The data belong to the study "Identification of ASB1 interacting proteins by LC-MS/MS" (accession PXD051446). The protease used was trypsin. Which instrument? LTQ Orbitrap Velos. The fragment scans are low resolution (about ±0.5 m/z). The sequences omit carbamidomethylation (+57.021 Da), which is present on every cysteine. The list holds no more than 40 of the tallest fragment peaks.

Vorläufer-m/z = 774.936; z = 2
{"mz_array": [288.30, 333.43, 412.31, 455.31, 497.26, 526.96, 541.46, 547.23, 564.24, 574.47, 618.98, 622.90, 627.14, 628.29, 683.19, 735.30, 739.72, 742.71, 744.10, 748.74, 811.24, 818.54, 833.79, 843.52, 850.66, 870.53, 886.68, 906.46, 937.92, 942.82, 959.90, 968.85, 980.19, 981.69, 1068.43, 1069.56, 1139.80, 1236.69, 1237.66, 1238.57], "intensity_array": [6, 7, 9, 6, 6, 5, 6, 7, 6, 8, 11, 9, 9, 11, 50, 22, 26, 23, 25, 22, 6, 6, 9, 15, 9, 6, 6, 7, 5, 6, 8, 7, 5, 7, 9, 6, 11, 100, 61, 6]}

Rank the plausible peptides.
LAKPASYSAITEAVK (very strong)

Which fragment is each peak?
547.23 [y5+], 981.69 [y9+], 1068.43 [y10+], 1139.80 [y11+], 1236.69 [y12+], 618.98 [y12++], 683.19 [y13++], 1069.56 [y10+ isotope], 1237.66 [y12+ isotope]

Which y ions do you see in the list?
y5, y9, y10, y11, y12 and y13.